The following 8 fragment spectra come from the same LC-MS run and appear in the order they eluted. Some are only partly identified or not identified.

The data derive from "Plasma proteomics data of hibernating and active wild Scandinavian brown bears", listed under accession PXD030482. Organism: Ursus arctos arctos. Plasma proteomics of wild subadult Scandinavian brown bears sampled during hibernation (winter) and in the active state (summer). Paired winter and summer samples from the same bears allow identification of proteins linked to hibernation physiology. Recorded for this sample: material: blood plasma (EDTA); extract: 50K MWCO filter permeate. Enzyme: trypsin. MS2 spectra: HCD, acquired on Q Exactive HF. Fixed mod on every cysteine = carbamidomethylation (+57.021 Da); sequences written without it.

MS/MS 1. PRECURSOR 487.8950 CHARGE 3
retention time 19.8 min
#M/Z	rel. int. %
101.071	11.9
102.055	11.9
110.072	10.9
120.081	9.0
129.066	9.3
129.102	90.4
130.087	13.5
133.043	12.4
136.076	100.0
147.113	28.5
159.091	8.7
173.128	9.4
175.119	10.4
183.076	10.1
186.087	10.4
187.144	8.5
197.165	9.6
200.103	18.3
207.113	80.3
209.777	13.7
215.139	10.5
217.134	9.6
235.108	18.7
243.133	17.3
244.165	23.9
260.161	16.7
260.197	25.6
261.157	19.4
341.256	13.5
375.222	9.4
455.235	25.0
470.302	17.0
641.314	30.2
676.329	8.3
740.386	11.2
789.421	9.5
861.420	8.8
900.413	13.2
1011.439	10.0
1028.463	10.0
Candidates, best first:
#1 AYAQQCVWGHNK: 99%
Molecular formula: C64H92N20O18S
Neutral mass: 1460.663 Da
Peaks accounted for:
ion	m/z
imm. Y	136.076
y(1)-H2O	129.102
a(2)	207.113
y(5)	641.314
y(1)	147.113
y(4)	455.235
y(2)	261.157
b(2)	235.108
AQ internal	200.103
y(1)-NH3	130.087
y(7)	900.413
imm. C(cam)	133.043
imm. Q	101.071
y(6)	740.386
imm. H	110.072
y(8)	1028.463
y(8)-NH3	1011.439
imm. W	159.091

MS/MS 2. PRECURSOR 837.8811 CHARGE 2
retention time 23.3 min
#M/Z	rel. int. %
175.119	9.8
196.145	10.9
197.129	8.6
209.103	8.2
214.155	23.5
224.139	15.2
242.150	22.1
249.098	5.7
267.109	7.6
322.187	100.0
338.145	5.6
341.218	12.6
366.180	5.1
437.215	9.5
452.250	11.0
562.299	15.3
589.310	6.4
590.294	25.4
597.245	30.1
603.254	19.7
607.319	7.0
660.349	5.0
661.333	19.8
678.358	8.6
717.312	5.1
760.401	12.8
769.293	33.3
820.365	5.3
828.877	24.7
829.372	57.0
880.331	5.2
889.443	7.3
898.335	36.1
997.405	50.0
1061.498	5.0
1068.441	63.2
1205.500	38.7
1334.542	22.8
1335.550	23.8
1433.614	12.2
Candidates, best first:
#1 QLVEHAVEGDCDFR: 99%
Molecular formula: C70H107N21O25S
Neutral mass: 1673.748 Da
Peaks accounted for:
ion	m/z
y(2)	322.187
y(9)	1068.441
precursor-NH3^2+	829.372
y(8)	997.405
y(10)	1205.500
y(7)	898.335
y(6)	769.293
y(4)	597.245
b(5)-NH3	590.294
precursor-H2O^2+	828.877
y(11) isotope	1335.550
a(2)	214.155
y(11)	1334.542
b(2)	242.150
b(6)-NH3	661.333
y(10)^2+	603.254
b(2)-H2O	224.139
b(7)-NH3	760.401
b(3)	341.218
y(12)	1433.614
b(4)-H2O	452.250
y(1)	175.119
y(3)	437.215
b(6)	678.358
HA internal	209.103
EH internal	267.109
b(8)-NH3	889.443
b(5)	607.319
b(5)-H2O	589.310
EH-H2O internal	249.098
EHA internal	338.145
y(7)-H2O	880.331
y(12)^2+	717.312
VEH internal	366.180
b(6)-H2O	660.349
b(10)-NH3	1061.498

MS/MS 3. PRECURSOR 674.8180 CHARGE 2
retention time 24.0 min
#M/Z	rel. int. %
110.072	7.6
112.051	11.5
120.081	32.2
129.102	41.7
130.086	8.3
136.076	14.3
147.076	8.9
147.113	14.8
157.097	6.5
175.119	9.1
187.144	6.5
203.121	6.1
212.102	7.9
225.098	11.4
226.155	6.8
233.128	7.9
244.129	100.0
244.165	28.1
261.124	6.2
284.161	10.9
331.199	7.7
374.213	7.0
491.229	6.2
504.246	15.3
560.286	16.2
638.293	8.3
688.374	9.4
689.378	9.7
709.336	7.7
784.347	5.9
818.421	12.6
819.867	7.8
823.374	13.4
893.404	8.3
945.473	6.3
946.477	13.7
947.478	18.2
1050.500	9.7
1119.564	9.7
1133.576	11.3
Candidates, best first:
#1 NPSNLNAFCSPK: 99%
Molecular formula: C57H89N17O19S
Neutral mass: 1347.621 Da
Peaks accounted for:
ion	m/z
y(1)-H2O	129.102
imm. F	120.081
y(2)	244.165
y(1)	147.113
y(7)	823.374
y(9)	1050.500
y(5)	638.293
y(1)-NH3	130.086
b(2)	212.102
y(6)	709.336
y(3)	331.199
y(2)-H2O	226.155
y(4)	491.229

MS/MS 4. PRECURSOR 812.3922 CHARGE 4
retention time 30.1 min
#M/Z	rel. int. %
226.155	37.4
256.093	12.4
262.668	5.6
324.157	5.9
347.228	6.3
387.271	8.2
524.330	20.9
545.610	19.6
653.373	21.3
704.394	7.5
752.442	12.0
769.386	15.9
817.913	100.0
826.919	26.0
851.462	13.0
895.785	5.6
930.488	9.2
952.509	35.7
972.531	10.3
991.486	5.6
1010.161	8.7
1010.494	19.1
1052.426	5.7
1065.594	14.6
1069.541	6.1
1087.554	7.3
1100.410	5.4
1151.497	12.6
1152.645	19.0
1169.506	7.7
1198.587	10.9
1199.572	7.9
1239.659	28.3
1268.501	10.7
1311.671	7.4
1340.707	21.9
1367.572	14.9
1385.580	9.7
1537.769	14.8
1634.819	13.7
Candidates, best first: unknown
Neutral mass: 3245.540 Da

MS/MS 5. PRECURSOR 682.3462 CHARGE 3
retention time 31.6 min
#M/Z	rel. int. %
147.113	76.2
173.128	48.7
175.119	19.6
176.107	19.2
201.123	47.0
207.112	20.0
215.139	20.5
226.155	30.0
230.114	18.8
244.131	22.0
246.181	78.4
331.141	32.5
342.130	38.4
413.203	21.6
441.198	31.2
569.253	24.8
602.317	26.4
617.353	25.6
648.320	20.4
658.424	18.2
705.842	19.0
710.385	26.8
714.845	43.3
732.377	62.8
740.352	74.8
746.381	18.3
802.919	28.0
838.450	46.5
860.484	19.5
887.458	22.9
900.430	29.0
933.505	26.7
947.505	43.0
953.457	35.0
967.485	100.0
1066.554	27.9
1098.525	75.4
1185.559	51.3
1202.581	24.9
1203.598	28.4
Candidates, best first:
#1 DGVTQELVHLNVPAMEHR: 90%
Molecular formula: C87H141N27O28S
Neutral mass: 2044.017 Da
Peaks accounted for:
ion	m/z
y(6)	740.352
y(8)	953.457
y(10)	1203.598
b(15)^2+	802.919
y(9)	1066.554
y(10)^2+	602.317
y(15)^2+	887.458
a(3)	244.131
y(1)	175.119

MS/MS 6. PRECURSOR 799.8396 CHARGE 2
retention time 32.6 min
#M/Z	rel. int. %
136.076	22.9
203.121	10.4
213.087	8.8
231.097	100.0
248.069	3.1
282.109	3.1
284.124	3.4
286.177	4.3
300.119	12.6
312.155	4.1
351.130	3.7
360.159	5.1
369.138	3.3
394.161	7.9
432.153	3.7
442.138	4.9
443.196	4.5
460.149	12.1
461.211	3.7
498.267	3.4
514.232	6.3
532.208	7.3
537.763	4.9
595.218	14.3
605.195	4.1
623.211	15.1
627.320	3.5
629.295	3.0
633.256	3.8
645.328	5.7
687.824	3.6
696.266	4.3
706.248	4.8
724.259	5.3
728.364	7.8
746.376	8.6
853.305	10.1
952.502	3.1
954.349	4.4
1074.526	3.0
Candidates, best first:
#1 MVETALTPDSCYPD: 90%
Molecular formula: C67H103N15O26S2
Neutral mass: 1597.665 Da
Peaks accounted for:
ion	m/z
y(2)	231.097
imm. Y	136.076
y(5)-H2O	623.211
PDS internal	300.119
PDSC internal	460.149
a(2)	203.121
y(7)	853.305
y(2)-H2O	213.087
b(7)	746.376
y(3)	394.161
b(7)-H2O	728.364
b(5)-H2O	514.232
b(6)	645.328
b(3)	360.159
b(4)-H2O	443.196
y(8)	954.349
TAL internal	286.177
b(4)	461.211
b(6)-H2O	627.320
SC internal	248.069
PDS-H2O internal	282.109

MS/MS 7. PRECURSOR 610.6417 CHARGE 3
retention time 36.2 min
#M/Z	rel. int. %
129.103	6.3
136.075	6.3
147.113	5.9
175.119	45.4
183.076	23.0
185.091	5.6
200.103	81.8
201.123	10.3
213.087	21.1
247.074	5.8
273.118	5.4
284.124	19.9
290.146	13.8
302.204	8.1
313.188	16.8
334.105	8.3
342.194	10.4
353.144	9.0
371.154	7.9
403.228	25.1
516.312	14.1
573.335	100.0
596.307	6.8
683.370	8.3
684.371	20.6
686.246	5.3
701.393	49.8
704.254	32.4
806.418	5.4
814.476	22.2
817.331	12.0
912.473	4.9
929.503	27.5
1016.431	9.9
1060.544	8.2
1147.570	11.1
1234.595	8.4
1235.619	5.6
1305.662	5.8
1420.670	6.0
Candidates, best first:
#1 AQLPDASSMDLQGLIDR: 99%
Molecular formula: C76H128N22O28S
Neutral mass: 1828.903 Da
Peaks accounted for:
ion	m/z
y(5)	573.335
b(2)	200.103
y(6)	701.393
y(1)	175.119
y(8)	929.503
y(3)	403.228
b(2)-NH3	183.076
y(7)	814.476
PD internal	213.087
y(6)-NH3	684.371
PDA internal	284.124
b(3)	313.188
y(4)	516.312
y(2)	290.146
y(10)	1147.570
y(6)-H2O^2+	342.194
b(10)	1016.431
y(11)	1234.595
SMD internal	334.105
y(9)	1060.544
PDAS internal	371.154
b(6)	596.307
y(13)	1420.670
MD internal	247.074
y(12)	1305.662
PD-CO internal	185.091
y(2)-NH3	273.118
y(8)-NH3	912.473

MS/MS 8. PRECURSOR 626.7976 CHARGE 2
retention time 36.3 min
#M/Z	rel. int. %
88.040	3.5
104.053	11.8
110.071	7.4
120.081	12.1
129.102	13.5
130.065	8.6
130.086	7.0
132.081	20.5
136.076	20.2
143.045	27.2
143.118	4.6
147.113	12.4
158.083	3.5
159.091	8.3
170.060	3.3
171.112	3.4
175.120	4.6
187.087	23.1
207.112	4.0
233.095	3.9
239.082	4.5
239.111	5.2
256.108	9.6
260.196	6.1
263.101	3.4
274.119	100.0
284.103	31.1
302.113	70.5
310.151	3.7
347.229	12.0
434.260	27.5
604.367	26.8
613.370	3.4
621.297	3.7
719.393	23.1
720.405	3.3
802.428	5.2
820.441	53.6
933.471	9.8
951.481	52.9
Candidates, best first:
#1 DWMTDGISSLK: 99%
Molecular formula: C54H85N13O19S
Neutral mass: 1251.581 Da
Peaks accounted for:
ion	m/z
a(2)	274.119
b(2)	302.113
y(8)	820.441
y(9)	951.481
b(2)-H2O	284.103
y(4)	434.260
y(6)	604.367
y(7)	719.393
y(1)-H2O	129.102
y(1)	147.113
y(3)	347.229
imm. M	104.053
y(9)-H2O	933.471
imm. W	159.091
y(1)-NH3	130.086
y(2)	260.196
y(8)-H2O	802.428
GI-CO internal	143.118
MT internal	233.095
a(1)	88.040
GI internal	171.112